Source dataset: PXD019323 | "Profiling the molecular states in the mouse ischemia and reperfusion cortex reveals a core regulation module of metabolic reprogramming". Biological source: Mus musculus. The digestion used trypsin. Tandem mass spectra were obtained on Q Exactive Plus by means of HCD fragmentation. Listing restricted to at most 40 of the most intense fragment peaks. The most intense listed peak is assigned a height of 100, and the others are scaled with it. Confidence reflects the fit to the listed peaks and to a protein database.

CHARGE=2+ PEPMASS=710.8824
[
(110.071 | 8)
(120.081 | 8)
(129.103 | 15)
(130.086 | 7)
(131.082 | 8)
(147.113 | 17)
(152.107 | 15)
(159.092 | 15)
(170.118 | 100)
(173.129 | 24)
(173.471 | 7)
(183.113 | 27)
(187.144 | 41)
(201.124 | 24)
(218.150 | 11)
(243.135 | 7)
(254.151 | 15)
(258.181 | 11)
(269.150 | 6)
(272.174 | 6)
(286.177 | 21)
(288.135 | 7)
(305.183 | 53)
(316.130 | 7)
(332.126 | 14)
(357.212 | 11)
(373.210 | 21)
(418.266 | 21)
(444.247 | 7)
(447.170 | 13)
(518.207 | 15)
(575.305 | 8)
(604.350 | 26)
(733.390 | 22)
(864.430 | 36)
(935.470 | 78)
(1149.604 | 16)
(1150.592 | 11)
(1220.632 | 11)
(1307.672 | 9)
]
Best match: ISAK[hydroxyisobutyryl]AMEWISAK, probable
Formula: C64H105N15O19S; Precursor mass error: +5.0 ppm; Explained intensity: 72%; Bond coverage: 11 of 11; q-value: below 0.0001; Species: Mus musculus; Precursor neutral mass: 1419.750 Da
Explained peaks:
129.103 → y(1)-H2O
130.086 → y(1)-NH3
147.113 → y(1)
159.092 → Imm-W
173.129 → a(2)
183.113 → b(2)-H2O
201.124 → b(2)
218.150 → y(2)
254.151 → b(3)-H2O
258.181 → internal-AK[hydroxyisobutyryl]-CO
286.177 → internal-AK[hydroxyisobutyryl]
288.135 → internal-EW-CO
305.183 → y(3)
316.130 → internal-EW
332.126 → internal-AME
357.212 → internal-AK[hydroxyisobutyryl]A
373.210 → internal-SAK[hydroxyisobutyryl]
418.266 → y(4)
444.247 → internal-SAK[hydroxyisobutyryl]A
447.170 → internal-MEW
518.207 → internal-AMEW
575.305 → y(9)^2+
604.350 → y(5)
733.390 → y(6)
864.430 → y(7)
935.470 → y(8)
1149.604 → y(9)
1220.632 → y(10)
1307.672 → y(11)